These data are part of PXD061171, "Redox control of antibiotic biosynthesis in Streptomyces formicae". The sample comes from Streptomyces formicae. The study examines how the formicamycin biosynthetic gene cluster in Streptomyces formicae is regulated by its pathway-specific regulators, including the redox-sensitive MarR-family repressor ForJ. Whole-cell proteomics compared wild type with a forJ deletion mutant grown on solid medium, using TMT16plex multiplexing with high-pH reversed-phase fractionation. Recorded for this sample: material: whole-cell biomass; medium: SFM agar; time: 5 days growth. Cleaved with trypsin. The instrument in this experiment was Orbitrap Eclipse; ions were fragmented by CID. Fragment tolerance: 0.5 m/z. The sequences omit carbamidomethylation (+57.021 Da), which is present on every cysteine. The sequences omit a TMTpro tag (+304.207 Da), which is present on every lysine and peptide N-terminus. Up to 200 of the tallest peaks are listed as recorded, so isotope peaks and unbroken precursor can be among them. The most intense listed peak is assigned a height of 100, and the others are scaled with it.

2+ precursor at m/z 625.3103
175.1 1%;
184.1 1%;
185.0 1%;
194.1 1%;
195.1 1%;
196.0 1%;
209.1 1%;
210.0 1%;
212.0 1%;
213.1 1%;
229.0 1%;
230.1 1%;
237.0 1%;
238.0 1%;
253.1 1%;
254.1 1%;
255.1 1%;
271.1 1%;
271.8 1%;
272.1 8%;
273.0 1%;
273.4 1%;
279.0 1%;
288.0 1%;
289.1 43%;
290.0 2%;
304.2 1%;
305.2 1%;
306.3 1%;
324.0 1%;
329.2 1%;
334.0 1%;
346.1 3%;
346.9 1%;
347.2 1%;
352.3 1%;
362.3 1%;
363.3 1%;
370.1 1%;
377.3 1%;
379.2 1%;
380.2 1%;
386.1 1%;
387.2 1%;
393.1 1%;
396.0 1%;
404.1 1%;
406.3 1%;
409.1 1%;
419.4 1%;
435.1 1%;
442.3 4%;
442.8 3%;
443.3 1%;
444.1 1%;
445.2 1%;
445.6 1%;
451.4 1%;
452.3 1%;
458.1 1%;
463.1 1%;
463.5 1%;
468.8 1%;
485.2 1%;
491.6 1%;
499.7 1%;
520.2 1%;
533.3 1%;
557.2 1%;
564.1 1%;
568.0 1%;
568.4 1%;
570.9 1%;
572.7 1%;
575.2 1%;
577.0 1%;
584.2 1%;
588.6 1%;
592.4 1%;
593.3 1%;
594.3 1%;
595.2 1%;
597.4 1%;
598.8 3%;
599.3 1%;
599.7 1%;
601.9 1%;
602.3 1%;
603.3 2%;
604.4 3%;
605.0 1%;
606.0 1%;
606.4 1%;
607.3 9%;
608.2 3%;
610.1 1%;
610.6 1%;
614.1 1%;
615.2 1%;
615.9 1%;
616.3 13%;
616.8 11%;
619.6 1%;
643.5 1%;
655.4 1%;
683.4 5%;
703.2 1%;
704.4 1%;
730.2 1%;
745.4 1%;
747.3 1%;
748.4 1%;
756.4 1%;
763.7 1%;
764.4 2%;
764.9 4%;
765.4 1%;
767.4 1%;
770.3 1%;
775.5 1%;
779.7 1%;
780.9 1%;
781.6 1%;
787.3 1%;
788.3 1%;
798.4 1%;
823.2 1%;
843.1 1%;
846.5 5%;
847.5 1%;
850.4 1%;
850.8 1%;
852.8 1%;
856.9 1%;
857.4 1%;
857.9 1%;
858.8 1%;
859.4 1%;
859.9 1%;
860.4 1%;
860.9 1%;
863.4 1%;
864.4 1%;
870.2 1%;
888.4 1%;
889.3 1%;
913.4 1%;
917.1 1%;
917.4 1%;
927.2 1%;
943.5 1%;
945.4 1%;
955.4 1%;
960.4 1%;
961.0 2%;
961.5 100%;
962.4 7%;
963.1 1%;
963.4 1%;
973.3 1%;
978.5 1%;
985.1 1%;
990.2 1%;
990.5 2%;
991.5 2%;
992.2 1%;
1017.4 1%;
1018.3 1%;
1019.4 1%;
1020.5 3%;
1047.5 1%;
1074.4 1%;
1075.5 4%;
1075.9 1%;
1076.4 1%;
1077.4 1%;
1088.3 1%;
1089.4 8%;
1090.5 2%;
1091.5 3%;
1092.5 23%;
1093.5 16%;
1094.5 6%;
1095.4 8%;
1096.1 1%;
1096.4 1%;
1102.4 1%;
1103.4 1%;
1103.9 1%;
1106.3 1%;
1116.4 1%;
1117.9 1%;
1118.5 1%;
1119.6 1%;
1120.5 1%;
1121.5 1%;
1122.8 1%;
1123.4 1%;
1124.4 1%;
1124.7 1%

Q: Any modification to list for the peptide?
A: No, none.

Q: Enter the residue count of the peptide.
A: Its length is 8 residues.

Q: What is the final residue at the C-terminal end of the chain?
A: R, arginine.

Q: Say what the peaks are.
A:
272.1  y2-17
289.1  y2
616.3  precursor-18^2
683.4  b4
846.5  b5
847.5  b5+i
961.5  b6
962.4  b6+i
1075.5  b7

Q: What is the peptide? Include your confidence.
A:
1. GTGYYDNR | firm, 99%

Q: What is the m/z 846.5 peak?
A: The peak at m/z 846.5 belongs to b5, i.e. the first 5 residues (GTGYY), charge 1+.

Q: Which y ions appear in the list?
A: y2.

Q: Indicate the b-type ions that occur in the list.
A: b4, b5, b6 and b7.

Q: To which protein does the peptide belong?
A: SD-repeat containing protein B domain-containing protein (KY5_0206c, A0A291Q152), residues 515 to 522.